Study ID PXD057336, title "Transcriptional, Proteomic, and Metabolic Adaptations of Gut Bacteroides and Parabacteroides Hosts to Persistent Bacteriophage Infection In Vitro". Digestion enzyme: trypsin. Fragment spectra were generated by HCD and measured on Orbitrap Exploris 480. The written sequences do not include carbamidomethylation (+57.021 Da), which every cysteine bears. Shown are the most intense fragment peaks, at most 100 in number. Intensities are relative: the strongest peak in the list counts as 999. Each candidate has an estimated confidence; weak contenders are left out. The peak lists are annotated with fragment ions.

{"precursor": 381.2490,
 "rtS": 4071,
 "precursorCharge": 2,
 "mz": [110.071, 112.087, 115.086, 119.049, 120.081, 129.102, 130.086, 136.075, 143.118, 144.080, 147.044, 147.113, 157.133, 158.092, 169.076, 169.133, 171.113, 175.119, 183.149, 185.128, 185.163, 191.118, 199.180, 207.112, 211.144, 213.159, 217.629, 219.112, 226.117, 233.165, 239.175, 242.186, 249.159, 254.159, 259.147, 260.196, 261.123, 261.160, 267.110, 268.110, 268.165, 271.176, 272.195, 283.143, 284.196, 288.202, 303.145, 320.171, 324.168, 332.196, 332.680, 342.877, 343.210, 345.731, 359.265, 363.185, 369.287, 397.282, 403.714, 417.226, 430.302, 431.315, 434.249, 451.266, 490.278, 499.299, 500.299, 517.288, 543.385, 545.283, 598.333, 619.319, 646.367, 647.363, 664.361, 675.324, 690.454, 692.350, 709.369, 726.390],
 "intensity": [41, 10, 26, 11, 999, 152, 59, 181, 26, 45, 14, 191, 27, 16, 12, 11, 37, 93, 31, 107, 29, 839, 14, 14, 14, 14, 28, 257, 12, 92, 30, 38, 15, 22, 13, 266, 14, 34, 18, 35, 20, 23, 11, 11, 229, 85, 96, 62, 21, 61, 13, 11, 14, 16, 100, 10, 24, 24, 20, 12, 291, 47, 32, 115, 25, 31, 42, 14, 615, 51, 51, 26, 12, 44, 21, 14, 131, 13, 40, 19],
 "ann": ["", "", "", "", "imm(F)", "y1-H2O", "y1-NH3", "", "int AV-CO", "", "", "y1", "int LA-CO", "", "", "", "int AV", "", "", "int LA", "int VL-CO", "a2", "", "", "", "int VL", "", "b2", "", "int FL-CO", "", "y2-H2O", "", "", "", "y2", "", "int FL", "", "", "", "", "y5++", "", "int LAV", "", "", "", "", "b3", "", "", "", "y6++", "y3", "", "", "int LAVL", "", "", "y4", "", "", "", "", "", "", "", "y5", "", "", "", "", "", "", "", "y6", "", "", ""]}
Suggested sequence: AFLAVLK - almost certain, 99%
PTMs: none
Molecular formula: C38H64N8O8
Calculated monoisotopic mass: 760.4847 Da
Precursor mass error: -1.7 ppm
Bond coverage: 6 of 6
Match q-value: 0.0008
Precursor neutral mass: 760.483 Da
Order not shown by the fragments: none
Likely also present: YRPQFYLR (3+, m/z 381.54): y1 175.119, y2 288.202, b2 320.171, b3 417.226, y3 451.266, b4 545.283, y4 598.333, b5 692.350, y5 726.390